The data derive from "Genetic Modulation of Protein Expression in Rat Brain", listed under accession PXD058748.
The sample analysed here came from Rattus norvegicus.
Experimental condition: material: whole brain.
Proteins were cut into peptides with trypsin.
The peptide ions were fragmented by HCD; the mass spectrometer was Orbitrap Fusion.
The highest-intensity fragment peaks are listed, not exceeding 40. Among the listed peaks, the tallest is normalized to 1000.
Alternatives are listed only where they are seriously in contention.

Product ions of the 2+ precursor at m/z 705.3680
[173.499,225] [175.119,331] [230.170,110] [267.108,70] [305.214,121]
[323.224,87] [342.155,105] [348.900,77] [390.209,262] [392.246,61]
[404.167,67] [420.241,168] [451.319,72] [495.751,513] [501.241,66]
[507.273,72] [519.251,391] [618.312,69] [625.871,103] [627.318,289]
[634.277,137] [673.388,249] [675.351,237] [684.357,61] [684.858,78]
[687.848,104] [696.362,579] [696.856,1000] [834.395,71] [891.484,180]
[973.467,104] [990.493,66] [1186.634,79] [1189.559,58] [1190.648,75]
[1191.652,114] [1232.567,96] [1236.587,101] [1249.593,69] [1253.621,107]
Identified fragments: 175.119 y1 | 390.209 y3 | 519.251 y4 | 634.277 y5 | 990.493 y8 | 495.751 y8^2 | 420.241 b1 | 507.273 b2 | 891.484 b5 | 618.312 b8^2 | 501.241 y4-H2O | 973.467 y8-NH3 | 392.246 a1 | 696.362 precursor-H2O^2 | 696.856 precursor-NH3^2 | 305.214 cleaved tag
Proposed peptide: (tmtpro)-DSLRDESQR, probability 0.99
Modifications: a TMTpro tag on the N-terminus; Chemical formula: C50[13C]7H97N17[15N]2O22; Monoisotopic mass: 1408.7231 Da; Precursor mass error: -1.2 ppm; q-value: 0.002; Species: Rattus norvegicus